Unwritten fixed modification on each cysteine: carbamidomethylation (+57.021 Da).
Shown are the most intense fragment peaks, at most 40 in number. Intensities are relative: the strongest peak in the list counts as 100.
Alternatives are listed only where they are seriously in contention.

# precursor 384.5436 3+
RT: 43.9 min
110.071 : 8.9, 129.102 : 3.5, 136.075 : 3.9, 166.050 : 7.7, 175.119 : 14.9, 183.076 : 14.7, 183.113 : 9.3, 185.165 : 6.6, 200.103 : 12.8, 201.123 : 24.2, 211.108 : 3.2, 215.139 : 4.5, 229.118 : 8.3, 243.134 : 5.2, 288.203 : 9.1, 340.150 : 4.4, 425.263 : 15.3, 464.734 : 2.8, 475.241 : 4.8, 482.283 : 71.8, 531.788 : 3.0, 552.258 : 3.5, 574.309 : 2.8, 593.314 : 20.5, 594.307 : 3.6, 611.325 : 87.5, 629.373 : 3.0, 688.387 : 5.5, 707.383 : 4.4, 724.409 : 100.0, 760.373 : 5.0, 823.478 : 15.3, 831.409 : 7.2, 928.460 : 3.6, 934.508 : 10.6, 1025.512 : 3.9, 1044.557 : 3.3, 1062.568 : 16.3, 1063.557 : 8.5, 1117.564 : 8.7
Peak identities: y1 +R (175.119); y2 +L (288.203); y3 +H (425.263); y4 +G (482.283); y5 +E (611.325); y6 +L (724.409); y7 +V (823.478); b2 +AQ (200.103); y5-H2O (593.314); y6-NH3 (707.383); y8-H2O (934.508); y9-H2O (1062.568); y9-NH3 (1063.557); y9-H2O^2+ (531.788); b2-NH3 (183.076); internal-EV-CO (201.123); internal-EV-H2O (211.108); internal-LE-CO (215.139); internal-EV (229.118); internal-LE (243.134); H immonium (110.071)
Proposed sequence: AQEVLEGHLR
Estimated confidence: almost certain
Precursor mass error: -0.4 ppm
Intensity explained: 83%
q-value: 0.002
Neutral mass: 1150.609 Da
Termini: one end was not made by the enzyme

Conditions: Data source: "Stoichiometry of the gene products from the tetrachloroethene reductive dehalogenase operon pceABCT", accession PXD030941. Digested with trypsin. Measurements were performed with Orbitrap Exploris 480 as the instrument.